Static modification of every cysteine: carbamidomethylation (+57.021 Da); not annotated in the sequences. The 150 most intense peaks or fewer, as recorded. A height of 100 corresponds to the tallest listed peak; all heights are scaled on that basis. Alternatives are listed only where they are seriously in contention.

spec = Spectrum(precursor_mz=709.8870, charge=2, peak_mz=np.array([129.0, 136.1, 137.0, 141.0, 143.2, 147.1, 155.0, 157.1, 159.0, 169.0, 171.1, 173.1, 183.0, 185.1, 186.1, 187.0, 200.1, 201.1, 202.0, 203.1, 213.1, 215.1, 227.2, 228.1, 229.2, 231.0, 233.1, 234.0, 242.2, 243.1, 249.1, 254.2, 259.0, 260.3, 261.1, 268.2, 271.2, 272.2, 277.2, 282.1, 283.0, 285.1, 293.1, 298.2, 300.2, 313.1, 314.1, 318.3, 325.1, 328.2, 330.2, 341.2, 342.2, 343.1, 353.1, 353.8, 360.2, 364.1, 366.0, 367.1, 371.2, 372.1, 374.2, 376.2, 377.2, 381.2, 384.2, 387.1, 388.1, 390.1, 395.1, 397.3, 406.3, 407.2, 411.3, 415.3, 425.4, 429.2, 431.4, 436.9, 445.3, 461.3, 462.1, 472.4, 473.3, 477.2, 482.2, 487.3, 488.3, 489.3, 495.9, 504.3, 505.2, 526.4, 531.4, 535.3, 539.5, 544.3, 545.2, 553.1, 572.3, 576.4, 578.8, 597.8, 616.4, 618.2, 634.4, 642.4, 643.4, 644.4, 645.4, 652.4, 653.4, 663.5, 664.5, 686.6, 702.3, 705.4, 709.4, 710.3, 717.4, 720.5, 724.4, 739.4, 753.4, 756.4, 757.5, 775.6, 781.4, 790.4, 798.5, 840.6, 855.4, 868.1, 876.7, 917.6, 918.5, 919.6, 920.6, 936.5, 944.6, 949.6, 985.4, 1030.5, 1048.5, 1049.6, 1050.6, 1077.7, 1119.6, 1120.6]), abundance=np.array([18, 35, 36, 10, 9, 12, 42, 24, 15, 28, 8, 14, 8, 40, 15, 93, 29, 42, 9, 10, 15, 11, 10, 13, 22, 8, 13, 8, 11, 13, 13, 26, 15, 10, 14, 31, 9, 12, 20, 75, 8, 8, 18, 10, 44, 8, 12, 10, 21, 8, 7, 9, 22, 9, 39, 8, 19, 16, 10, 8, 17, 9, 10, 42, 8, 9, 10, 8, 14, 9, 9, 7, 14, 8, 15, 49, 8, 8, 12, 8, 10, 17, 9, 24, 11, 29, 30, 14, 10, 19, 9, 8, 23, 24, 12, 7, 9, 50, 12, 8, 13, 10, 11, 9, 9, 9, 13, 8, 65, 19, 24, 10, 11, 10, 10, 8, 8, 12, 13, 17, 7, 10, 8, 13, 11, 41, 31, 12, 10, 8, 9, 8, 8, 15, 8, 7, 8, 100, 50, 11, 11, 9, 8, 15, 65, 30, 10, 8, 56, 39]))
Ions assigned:
mz,ion
136.1,Y immonium
137.0,y1-H2O
155.0,y1
159.0,a2
169.0,b2-H2O
187.0,b2
268.2,y2
272.2,a3
282.1,b3-H2O
300.2,b3
353.1,b4-H2O
371.2,b4
397.3,y3-H2O
415.3,y3
482.2,b5-H2O
544.3,y4
545.2,y4 13C
643.4,y5
644.4,y5 13C
756.4,y6
919.6,y7
920.6,y7 13C
1030.5,y8-H2O
1048.5,y8
1049.6,y8 13C
1119.6,y9
1120.6,y9 13C
Best candidate: EGLAEYIVEFLK(+8), near certain, 99%
Elemental formula: C61[13C]6H103N11[15N]2O20
Matched intensity: 41%
Bonds covered: 10 of 11
Protein's organism: Homo sapiens
Neutral mass: 1417.759 Da
Stretches of unproven order: E1-G2

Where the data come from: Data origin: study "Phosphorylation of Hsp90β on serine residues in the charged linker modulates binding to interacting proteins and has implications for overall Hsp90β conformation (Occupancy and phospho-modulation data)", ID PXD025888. The biological source of the sample is Homo sapiens. Instrument of acquisition: Orbitrap Fusion. Fragment masses are of low resolution, good to about 0.5 m/z.